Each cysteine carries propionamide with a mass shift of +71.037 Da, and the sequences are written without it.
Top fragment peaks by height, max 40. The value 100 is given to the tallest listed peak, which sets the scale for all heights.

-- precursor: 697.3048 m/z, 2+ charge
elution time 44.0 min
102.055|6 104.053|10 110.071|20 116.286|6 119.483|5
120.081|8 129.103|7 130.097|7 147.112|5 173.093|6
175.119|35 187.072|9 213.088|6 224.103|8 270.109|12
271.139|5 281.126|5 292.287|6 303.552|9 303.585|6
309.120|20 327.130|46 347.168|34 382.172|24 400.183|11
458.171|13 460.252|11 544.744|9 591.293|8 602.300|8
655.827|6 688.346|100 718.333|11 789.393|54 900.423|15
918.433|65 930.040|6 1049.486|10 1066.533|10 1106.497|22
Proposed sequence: EGTGMETPMIGDR
ID confidence: firm, 99%
Modified residues: none; Molecular formula: C55H92N16O22S2; Mass error: -4.5 ppm; Matched intensity: 69%; Bond coverage: 10 of 12; Protein match: peptidylprolyl isomerase (FKBP4, F1MU79); Location: 40-52; Species: Bos taurus; Precursor neutral mass: 1392.595 Da; Residues whose order the peaks leave open: E1-G2, G11-D12
Explained peaks:
a1 102.055
immonium M 104.053
y1 175.119
b2 187.072
b3-H2O 270.109
b4-H2O 327.130
y3 347.168
b5-H2O 458.171
y4 460.252
y10-H2O^2+ 544.744
y5 591.293
y6 688.346
y7 789.393
y8-H2O 900.423
y8 918.433
y9 1049.486
y10 1106.497

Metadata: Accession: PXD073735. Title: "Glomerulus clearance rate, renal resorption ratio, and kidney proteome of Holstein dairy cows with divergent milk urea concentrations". This sample is of Bos taurus origin. The sample: strain: German Holstein; material: kidney cortex and medulla; medium: total mixed ration, 15% crude protein. The protease here was trypsin. Data were collected on Q Exactive HF.